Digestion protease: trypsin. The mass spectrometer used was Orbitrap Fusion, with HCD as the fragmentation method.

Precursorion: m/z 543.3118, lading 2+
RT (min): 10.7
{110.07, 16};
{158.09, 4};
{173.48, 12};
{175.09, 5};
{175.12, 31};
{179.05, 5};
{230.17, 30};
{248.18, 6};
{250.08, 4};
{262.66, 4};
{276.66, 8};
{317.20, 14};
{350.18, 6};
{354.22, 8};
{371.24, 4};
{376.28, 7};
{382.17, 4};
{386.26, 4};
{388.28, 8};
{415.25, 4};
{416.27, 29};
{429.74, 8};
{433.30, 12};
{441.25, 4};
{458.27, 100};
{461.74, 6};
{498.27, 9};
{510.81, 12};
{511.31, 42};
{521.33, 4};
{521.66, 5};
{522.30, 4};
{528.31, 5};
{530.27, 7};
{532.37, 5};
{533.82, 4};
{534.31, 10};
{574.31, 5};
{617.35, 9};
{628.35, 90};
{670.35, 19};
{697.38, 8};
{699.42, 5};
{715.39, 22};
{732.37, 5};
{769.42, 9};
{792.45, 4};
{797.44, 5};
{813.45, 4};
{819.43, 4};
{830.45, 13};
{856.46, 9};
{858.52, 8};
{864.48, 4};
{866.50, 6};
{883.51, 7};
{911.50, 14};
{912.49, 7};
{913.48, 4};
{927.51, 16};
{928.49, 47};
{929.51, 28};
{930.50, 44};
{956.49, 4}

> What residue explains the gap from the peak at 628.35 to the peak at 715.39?
Observed 87.04, residue mass 87.03, matched to serine (S).

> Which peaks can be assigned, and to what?
458.27	y4+
628.35	b4+
175.12	y1+
230.17	cleaved tag
416.27	b2+
715.39	b5+
670.35	y6+
317.20	b1+
911.50	b7+
534.31	precursor-H2O++
769.42	y7+
697.38	b5-H2O+
388.28	a2+
354.22	y3-NH3+
883.51	a7+
441.25	y4-NH3+
158.09	y1-NH3+
371.24	y3+

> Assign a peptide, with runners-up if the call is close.
[TMT6plex]-SVPDSPVR - 0.95

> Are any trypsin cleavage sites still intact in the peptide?
It has none.

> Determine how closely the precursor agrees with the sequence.
Theoretical m/z = 543.3113, thus error = +1.0 ppm.